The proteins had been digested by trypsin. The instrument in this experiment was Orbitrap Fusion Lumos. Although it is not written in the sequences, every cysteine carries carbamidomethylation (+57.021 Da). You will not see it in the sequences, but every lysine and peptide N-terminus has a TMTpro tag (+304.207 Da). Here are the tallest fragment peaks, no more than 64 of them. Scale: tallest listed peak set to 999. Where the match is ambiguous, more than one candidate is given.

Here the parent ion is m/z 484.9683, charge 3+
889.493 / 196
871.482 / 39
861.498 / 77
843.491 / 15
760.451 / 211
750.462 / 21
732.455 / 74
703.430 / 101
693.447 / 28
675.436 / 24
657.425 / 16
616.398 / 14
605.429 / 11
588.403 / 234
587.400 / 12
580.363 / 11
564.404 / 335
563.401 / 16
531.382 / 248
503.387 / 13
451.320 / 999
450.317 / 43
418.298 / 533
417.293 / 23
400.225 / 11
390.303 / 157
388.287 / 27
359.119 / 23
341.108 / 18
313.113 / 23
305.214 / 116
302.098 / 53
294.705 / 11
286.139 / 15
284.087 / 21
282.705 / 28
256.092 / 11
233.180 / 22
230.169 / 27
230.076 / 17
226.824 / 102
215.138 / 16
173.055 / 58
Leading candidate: ILGN(+0.98)GELK (confident, 99%)
Mods: deamidation on N4 | Chemical formula: C53[13C]14H115N11[15N]4O19 | Precursor error: -1.0 ppm | Bond coverage: 7 of 7 | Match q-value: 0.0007 | Organism: Bdellovibrio bacteriovorus | Observed mass: 1451.883 Da | Order not shown by the fragments: none
Matched peaks:
889.493 / 196 (b6)
871.482 / 39 (b6-18)
861.498 / 77 (a6)
843.491 / 15 (n/a)
760.451 / 211 (b5)
750.462 / 21 (y4)
732.455 / 74 (y4-18)
703.430 / 101 (b4)
693.447 / 28 (y3)
675.436 / 24 (y3-18)
657.425 / 16 (n/a)
616.398 / 14 (n/a)
605.429 / 11 (n/a)
588.403 / 234 (b3)
587.400 / 12 (n/a)
580.363 / 11 (n/a)
564.404 / 335 (y2)
563.401 / 16 (n/a)
531.382 / 248 (b2)
503.387 / 13 (a2)
451.320 / 999 (y1)
450.317 / 43 (n/a)
418.298 / 533 (b1)
417.293 / 23 (n/a)
400.225 / 11 (n/a)
390.303 / 157 (a1)
388.287 / 27 (n/a)
359.119 / 23 (internal GN(+0.98)GE)
341.108 / 18 (n/a)
313.113 / 23 (n/a)
305.214 / 116 (intact tag)
302.098 / 53 (internal N(+0.98)GE)
294.705 / 11 (n/a)
286.139 / 15 (internal LGN(+0.98))
284.087 / 21 (internal N(+0.98)GE-18)
282.705 / 28 (y2^2)
256.092 / 11 (n/a)
233.180 / 22 (n/a)
230.169 / 27 (n/a)
230.076 / 17 (internal GN(+0.98)G)
226.824 / 102 (n/a)
215.138 / 16 (n/a)
173.055 / 58 (internal GN(+0.98))